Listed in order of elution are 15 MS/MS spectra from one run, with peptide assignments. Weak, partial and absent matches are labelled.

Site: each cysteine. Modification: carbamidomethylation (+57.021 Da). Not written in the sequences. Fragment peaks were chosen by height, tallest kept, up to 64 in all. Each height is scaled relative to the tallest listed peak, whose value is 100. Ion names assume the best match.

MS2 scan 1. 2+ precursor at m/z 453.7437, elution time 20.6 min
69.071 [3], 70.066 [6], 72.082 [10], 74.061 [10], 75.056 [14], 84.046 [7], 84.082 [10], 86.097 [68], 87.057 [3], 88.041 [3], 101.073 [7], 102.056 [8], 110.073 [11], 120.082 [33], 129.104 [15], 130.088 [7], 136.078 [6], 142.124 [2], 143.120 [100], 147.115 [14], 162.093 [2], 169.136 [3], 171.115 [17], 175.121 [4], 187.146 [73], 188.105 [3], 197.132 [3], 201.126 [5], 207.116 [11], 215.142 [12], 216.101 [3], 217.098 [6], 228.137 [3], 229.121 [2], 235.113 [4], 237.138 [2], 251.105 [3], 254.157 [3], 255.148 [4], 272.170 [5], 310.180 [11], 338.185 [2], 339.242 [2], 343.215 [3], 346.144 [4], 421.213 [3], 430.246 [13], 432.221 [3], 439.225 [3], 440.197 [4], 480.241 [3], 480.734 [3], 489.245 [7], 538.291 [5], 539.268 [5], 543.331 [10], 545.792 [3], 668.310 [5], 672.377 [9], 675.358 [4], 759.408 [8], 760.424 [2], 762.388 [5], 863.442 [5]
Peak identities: 70.066 imm. P, 84.046 imm. E-H2O, 86.097 imm. L/I, 102.056 imm. E, 120.082 imm. F, 175.121 y1, 207.116 a2, 217.098 b2-H2O, 235.113 b2, 255.148 y2-NH3, 343.215 y3, 346.144 b3-H2O, 430.246 y4, 543.331 y5, 672.377 y6, 759.408 y7
Interpretation: FSELSAPR [0.99]
Monoisotopic mass: 905.4607 Da; Explained intensity: 32%; Backbone bonds with an ion: 6 of 7; Neutral mass: 905.473 Da

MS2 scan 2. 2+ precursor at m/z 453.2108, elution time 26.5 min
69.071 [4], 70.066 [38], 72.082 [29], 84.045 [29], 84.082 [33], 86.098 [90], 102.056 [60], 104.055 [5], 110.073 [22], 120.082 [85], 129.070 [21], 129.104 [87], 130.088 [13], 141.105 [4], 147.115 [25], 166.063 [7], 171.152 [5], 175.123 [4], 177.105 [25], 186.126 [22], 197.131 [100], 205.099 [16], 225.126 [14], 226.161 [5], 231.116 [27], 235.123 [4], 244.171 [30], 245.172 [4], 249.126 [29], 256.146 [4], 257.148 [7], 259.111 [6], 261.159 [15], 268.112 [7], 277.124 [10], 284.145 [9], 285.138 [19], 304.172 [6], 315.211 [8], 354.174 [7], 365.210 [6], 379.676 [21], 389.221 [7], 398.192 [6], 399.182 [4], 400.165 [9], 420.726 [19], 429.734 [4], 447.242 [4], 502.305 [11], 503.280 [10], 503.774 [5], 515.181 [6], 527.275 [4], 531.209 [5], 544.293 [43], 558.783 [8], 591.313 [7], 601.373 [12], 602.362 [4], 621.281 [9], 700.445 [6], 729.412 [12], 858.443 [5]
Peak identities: 70.066 imm. P, 84.082 imm. K-NH3, 104.055 imm. M, 110.073 imm. H, 120.082 imm. F, 129.104 y1-H2O, 130.088 y1-NH3, 147.115 y1, 244.171 y2, 285.138 b2, 379.676 y6++, 400.165 b3, 515.181 int. HDMM, 531.209 b4, 621.281 y5
Interpretation: FHDMMPK [0.75]
Neutral mass: 904.407 Da

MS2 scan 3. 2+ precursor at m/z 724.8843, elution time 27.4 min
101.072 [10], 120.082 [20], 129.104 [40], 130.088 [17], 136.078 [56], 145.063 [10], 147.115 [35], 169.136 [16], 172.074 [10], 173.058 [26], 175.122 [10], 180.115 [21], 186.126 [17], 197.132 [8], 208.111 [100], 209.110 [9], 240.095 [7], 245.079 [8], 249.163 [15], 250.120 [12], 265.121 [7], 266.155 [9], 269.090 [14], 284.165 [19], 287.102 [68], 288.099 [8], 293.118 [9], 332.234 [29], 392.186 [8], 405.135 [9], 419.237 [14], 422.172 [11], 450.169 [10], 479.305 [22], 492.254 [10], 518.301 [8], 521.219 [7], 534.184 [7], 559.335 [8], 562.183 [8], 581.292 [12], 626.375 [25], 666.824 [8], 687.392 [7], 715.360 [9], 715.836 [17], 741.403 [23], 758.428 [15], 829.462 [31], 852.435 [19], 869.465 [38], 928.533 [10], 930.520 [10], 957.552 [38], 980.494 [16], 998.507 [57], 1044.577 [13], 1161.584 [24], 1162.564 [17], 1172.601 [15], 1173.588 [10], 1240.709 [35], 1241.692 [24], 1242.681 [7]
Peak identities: 101.072 imm. Q, 136.078 imm. Y, 175.122 y1, 249.163 a2, 392.186 b3, 521.219 b4, 559.335 y5, 687.392 y6, 741.403 y7-NH3, 758.428 y7, 829.462 y8, 928.533 y9, 1172.601 y11
Interpretation: LYDEVAAQGEVVR [0.90]
Monoisotopic mass: 1447.7307 Da; Explained intensity: 18%; Backbone bonds with an ion: 8 of 12; Neutral mass: 1447.754 Da

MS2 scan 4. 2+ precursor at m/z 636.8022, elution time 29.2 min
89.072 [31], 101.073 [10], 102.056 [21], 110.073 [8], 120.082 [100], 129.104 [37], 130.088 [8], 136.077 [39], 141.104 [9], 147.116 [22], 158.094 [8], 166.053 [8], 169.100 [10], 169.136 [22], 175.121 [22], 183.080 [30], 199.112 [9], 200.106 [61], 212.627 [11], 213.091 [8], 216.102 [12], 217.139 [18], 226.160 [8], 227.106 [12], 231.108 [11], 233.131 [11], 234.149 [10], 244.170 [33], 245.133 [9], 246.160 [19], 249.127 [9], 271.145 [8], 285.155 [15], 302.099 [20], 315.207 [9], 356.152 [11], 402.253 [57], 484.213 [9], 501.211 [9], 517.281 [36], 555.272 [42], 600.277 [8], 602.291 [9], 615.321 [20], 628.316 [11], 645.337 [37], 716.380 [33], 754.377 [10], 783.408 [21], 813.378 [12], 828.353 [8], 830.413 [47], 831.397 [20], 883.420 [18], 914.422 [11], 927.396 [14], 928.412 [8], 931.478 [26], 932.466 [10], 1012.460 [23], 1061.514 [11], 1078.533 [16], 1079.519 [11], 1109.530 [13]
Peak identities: 102.056 imm. E, 120.082 imm. F, 129.104 y1-H2O, 130.088 y1-NH3, 136.077 imm. Y, 147.116 y1, 233.131 a2, 244.170 y2, 315.207 y3, 501.211 b4-H2O, 555.272 y9++, 754.377 y6, 883.420 y7, 1012.460 y8, 1109.530 y9
Interpretation: YPEEYEFAPK [0.95]
Monoisotopic mass: 1271.5710 Da; Explained intensity: 32%; Backbone bonds with an ion: 7 of 9; Neutral mass: 1271.590 Da

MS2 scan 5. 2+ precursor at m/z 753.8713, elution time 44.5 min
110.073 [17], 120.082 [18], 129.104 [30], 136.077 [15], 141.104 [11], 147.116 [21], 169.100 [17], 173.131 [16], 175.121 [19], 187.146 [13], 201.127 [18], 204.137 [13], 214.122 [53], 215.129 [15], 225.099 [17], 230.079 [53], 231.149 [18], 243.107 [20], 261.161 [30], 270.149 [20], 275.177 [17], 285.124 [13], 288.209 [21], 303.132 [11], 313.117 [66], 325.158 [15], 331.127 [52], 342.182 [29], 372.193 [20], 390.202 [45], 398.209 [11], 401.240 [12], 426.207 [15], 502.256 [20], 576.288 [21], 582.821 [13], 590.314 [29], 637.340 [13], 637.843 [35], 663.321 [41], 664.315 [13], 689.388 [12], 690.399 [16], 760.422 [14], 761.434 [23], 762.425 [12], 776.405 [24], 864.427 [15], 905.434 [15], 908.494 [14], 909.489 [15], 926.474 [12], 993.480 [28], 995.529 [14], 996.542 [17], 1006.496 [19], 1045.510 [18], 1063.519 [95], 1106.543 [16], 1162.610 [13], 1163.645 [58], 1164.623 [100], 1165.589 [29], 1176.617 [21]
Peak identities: 129.104 y1-H2O, 147.116 y1, 230.079 b2, 261.161 y2, 303.132 a3, 313.117 b3-H2O, 331.127 b3, 372.193 y3-H2O, 390.202 y3, 426.207 b4-H2O, 576.288 y4, 663.321 y5, 776.405 y6, 905.434 y7, 1006.496 y8, 1045.510 y9-H2O, 1063.519 y9, 1176.617 y10
Interpretation: DNTLGTEISWENK [0.99]
Monoisotopic mass: 1505.6998 Da; Explained intensity: 39%; Backbone bonds with an ion: 11 of 12; Neutral mass: 1505.728 Da

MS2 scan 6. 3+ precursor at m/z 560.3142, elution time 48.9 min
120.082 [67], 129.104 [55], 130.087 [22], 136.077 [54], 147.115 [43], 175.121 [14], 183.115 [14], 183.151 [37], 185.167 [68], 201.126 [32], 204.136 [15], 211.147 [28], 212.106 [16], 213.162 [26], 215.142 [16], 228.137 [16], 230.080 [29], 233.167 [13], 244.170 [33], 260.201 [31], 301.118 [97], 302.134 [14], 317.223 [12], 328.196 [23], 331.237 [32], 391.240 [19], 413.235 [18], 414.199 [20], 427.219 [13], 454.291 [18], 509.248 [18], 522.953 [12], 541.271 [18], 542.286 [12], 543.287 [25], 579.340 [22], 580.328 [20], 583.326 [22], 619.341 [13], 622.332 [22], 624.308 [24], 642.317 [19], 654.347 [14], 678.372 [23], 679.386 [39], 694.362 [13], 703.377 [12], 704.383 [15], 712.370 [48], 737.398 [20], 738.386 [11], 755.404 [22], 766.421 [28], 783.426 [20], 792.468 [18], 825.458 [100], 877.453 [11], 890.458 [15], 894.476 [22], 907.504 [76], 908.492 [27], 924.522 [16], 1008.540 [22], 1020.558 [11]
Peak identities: 129.104 y1-H2O, 130.087 y1-NH3, 147.115 y1, 183.151 a2, 204.136 y2, 211.147 b2, 317.223 y3, 413.235 y7++, 454.291 y4, 541.271 int. PLTDN, 583.326 y5, 642.317 int. PLTDNT, 654.347 b6, 694.362 y6-H2O, 712.370 y6, 737.398 b7-H2O, 755.404 b7, 783.426 y14++, 825.458 y7, 907.504 y8-NH3, 924.522 y8, 1008.540 y9-NH3
Interpretation: IPLTDNTVIEEHLGK [0.99]
Monoisotopic mass: 1677.8938 Da; Explained intensity: 39%; Backbone bonds with an ion: 11 of 14; Neutral mass: 1677.921 Da

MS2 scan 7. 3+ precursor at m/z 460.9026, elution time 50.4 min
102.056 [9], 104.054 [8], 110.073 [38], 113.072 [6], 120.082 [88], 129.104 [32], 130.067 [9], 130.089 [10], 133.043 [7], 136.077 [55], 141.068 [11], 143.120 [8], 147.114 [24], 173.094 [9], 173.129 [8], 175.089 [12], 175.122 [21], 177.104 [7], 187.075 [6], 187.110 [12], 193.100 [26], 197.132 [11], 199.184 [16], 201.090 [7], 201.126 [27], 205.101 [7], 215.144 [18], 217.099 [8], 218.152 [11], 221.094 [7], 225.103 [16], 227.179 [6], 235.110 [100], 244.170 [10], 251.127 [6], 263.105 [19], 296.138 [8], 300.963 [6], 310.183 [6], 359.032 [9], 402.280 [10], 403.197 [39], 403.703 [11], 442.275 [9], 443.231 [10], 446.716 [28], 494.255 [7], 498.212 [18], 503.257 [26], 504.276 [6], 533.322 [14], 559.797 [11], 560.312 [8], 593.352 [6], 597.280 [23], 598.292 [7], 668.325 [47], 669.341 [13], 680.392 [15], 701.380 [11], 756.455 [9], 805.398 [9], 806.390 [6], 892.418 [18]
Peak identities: 110.073 imm. H, 120.082 imm. F, 133.043 imm. C(cam), 136.077 imm. Y, 173.129 int. LS-CO, 175.122 y1, 199.184 int. IL-CO, 201.126 int. LS, 227.179 int. IL, 235.110 a2, 263.105 b2, 296.138 int. SHA, 403.197 y6++, 446.716 y7++, 494.255 y8-H2O++, 498.212 y3, 503.257 y8++, 559.797 y9++, 597.280 y4, 668.325 y5, 892.418 y7
Interpretation: DFILSHAVYCR [0.99]
Monoisotopic mass: 1379.6656 Da; Explained intensity: 57%; Backbone bonds with an ion: 8 of 10; Neutral mass: 1379.686 Da

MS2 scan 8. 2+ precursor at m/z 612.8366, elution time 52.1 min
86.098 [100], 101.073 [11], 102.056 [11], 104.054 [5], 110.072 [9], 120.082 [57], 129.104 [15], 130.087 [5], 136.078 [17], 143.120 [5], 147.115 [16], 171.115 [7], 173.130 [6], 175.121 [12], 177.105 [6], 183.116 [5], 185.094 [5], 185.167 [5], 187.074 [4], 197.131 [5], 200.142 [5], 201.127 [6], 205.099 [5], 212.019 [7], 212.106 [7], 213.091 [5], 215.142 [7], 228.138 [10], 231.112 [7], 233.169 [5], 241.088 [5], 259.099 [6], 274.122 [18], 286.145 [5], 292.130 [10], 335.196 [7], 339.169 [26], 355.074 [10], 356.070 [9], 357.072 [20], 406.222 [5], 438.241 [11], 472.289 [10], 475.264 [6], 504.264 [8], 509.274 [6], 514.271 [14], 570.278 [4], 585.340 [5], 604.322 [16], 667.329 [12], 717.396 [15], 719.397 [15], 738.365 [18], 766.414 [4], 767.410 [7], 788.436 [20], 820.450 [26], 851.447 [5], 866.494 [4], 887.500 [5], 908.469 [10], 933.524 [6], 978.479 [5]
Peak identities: 86.098 imm. L/I, 120.082 imm. F, 129.104 y1-H2O, 130.087 y1-NH3, 147.115 y1, 274.122 b3-H2O, 292.130 b3, 335.196 y3, 604.322 parent-NH3++, 719.397 y7, 820.450 y8, 933.524 y9
Interpretation: GSFITGIDVTSK [0.85]
Monoisotopic mass: 1223.6398 Da; Explained intensity: 40%; Backbone bonds with an ion: 5 of 11; Neutral mass: 1223.659 Da

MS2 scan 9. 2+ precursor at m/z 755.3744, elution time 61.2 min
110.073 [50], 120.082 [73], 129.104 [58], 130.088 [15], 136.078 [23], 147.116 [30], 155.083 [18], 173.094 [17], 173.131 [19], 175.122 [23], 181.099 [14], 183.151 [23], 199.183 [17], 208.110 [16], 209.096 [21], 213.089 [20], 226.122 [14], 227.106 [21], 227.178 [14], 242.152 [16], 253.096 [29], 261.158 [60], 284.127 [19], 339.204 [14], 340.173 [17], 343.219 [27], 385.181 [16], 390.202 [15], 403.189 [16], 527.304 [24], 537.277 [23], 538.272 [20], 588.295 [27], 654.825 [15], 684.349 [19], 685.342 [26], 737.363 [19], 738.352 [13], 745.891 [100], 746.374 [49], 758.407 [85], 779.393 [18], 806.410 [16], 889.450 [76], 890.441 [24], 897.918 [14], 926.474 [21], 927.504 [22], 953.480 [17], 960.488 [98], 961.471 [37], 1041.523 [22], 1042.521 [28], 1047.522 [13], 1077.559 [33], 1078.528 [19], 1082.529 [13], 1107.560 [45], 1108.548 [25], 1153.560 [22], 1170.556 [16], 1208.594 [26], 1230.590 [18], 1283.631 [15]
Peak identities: 120.082 imm. F, 155.083 b2-H2O, 173.094 b2, 175.122 y1, 284.127 b3-H2O, 385.181 b4-H2O, 403.189 b4, 588.295 y5, 684.349 y6-NH3, 746.374 parent-H2O++, 758.407 y7, 889.450 y8, 960.488 y9, 1107.560 y10, 1208.594 y11
Interpretation: ATETFAMGINMPAR [0.99]
Monoisotopic mass: 1508.7116 Da; Explained intensity: 34%; Backbone bonds with an ion: 8 of 13; Neutral mass: 1508.734 Da

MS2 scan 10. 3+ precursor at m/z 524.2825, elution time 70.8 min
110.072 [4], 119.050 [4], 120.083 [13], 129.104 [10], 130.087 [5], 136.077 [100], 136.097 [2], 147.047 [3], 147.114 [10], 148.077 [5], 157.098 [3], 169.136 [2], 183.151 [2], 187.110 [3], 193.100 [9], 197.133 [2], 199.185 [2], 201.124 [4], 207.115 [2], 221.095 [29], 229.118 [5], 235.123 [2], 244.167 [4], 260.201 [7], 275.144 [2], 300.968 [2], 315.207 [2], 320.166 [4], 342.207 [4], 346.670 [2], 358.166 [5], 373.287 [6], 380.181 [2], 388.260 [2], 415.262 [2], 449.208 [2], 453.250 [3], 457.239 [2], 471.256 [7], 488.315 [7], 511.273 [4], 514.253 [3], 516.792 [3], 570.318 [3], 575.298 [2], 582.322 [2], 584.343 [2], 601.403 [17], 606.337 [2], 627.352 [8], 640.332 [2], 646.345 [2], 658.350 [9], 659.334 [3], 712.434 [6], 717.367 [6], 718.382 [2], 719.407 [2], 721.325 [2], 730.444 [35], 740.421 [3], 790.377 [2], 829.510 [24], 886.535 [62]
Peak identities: 110.072 imm. H, 120.083 imm. F, 129.104 y1-H2O, 130.087 y1-NH3, 136.077 imm. Y, 147.114 y1, 235.123 b2, 244.167 y2, 315.207 y3, 380.181 b3-H2O, 457.239 y9++, 511.273 b4, 575.298 y5, 640.332 b5-H2O, 658.350 b5, 717.367 y7
Interpretation: HPYLFPVAAMEAPK [0.85]
Monoisotopic mass: 1569.8014 Da; Explained intensity: 36%; Backbone bonds with an ion: 8 of 13; Neutral mass: 1569.826 Da

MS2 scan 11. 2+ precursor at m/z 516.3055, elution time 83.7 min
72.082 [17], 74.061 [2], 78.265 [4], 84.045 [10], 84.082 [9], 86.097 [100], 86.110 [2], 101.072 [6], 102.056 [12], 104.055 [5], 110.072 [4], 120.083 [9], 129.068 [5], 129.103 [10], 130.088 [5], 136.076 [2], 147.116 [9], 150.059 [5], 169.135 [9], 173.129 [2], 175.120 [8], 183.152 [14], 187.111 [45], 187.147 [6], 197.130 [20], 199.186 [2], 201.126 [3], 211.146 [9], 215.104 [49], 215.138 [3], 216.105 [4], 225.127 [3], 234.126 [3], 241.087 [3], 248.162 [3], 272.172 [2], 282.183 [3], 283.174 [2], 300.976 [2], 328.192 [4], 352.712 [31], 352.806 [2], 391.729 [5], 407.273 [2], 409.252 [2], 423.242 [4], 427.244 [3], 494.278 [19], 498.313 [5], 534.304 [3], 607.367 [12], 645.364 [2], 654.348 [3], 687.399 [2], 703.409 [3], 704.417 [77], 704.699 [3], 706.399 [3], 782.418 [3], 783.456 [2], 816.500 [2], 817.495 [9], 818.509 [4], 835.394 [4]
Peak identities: 72.082 imm. V, 74.061 imm. T, 86.097 imm. L/I, 120.083 imm. F, 175.120 y1, 183.152 int. LP-CO, 187.111 a2, 211.146 int. LP, 215.104 b2, 216.105 b2 iso1, 282.183 int. PLA, 328.192 b3, 352.712 y6++, 409.252 y7++, 423.242 y3, 494.278 y4, 607.367 y5, 687.399 y6-NH3, 704.417 y6, 817.495 y7
Interpretation: DVLPLAFTR [0.99]
Monoisotopic mass: 1030.5811 Da; Explained intensity: 68%; Backbone bonds with an ion: 6 of 8; Neutral mass: 1030.596 Da

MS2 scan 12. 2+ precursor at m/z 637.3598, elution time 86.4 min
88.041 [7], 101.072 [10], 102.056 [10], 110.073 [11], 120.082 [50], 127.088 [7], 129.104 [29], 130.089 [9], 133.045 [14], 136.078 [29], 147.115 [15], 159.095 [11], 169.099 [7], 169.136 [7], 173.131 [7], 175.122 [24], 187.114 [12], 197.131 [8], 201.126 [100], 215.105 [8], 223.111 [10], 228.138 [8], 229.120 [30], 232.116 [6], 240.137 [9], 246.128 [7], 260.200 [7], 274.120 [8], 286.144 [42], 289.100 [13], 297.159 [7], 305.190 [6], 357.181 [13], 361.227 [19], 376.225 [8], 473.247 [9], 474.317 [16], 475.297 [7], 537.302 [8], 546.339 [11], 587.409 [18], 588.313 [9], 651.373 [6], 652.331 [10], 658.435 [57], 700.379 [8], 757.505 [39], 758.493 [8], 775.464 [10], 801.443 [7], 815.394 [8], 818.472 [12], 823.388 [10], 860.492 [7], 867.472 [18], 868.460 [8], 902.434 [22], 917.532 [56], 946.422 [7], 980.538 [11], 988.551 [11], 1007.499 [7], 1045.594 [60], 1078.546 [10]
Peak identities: 88.041 a1, 133.045 imm. C(cam), 175.122 y1, 201.126 a2, 229.120 b2, 286.144 b3, 289.100 int. GAC, 357.181 b4, 361.227 y3, 474.317 y4, 658.435 y6, 757.505 y7, 917.532 y8, 1045.594 y10
Interpretation: DIGACVALLSVR [0.99]
Monoisotopic mass: 1272.6860 Da; Explained intensity: 47%; Backbone bonds with an ion: 8 of 11; Neutral mass: 1272.705 Da

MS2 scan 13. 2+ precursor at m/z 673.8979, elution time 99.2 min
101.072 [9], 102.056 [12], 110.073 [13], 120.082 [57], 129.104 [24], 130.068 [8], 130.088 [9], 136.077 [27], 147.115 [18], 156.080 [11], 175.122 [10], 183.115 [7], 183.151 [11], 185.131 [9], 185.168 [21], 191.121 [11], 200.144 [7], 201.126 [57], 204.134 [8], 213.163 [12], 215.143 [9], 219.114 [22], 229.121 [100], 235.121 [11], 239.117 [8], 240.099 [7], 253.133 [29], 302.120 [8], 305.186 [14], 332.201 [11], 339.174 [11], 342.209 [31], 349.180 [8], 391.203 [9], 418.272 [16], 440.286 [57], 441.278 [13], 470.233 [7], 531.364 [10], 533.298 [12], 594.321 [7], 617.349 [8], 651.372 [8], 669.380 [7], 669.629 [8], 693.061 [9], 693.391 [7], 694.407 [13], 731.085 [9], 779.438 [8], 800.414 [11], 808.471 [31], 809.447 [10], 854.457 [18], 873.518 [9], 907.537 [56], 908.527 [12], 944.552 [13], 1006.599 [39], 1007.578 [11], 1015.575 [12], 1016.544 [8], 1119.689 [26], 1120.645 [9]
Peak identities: 120.082 imm. F, 129.104 y1-H2O, 130.088 y1-NH3, 147.115 y1, 191.121 a2, 219.114 b2, 332.201 b3, 349.180 y3, 533.298 y5, 873.518 y8, 944.552 y9
Interpretation: FALAANLIAIDSK [0.90]
Monoisotopic mass: 1345.7606 Da; Explained intensity: 18%; Backbone bonds with an ion: 7 of 12; Neutral mass: 1345.781 Da

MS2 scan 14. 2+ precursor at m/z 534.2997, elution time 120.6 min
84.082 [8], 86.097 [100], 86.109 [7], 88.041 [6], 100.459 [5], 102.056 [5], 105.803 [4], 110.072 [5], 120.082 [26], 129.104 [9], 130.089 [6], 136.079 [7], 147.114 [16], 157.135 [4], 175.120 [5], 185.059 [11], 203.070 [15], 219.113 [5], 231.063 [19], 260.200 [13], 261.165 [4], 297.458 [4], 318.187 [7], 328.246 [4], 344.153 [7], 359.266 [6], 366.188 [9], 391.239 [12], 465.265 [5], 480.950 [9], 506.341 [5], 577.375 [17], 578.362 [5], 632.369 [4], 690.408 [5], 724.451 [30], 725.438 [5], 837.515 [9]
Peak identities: 84.082 imm. K-NH3, 86.097 imm. L/I, 88.041 a1, 120.082 imm. F, 129.104 y1-H2O, 130.089 y1-NH3, 147.114 y1, 203.070 a2, 219.113 int. FA, 231.063 b2, 260.200 y2, 344.153 b3, 359.266 y3, 506.341 y4, 577.375 y5, 724.451 y6, 837.515 y7
Interpretation: DDLFAFVIK [0.99]
Monoisotopic mass: 1066.5699 Da; Explained intensity: 70%; Backbone bonds with an ion: 7 of 8; Neutral mass: 1066.585 Da

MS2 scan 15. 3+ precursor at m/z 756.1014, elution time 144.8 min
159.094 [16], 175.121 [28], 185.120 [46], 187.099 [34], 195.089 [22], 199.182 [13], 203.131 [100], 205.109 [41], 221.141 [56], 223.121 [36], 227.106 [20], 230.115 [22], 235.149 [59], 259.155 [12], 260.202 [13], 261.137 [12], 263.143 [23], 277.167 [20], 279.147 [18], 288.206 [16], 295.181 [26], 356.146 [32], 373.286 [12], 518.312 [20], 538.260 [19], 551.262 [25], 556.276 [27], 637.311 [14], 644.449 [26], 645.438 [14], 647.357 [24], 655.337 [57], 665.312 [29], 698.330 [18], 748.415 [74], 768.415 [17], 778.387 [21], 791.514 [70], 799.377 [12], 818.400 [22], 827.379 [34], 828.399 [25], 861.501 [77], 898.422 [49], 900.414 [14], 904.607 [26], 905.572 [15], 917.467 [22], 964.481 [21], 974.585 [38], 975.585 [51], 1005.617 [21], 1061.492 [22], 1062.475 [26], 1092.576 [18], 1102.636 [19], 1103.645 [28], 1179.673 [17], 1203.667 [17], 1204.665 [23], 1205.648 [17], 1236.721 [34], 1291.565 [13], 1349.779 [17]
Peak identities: 235.149 a2, 260.202 y2, 263.143 b2, 373.286 y3, 644.449 y6, 791.514 y7, 818.400 b7, 904.607 y8, 917.467 b8, 1005.617 y9, 1236.721 y12, 1349.779 y13
Interpretation: VYPEESLVIGSSTLFSALLIK [0.90]
Monoisotopic mass: 2265.2508 Da; Explained intensity: 19%; Backbone bonds with an ion: 10 of 20; Neutral mass: 2265.282 Da

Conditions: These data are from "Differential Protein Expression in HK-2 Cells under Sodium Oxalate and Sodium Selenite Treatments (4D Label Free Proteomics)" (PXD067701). Taxon: Homo sapiens. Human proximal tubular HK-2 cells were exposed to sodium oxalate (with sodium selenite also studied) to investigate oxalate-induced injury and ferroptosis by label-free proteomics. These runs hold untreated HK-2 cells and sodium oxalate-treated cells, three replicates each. The sample: strain: HK-2; material: cells; treatment: sodium oxalate. The protein sample was treated with trypsin for digestion. Spectra were acquired by HCD fragmentation; the instrument was Q Exactive.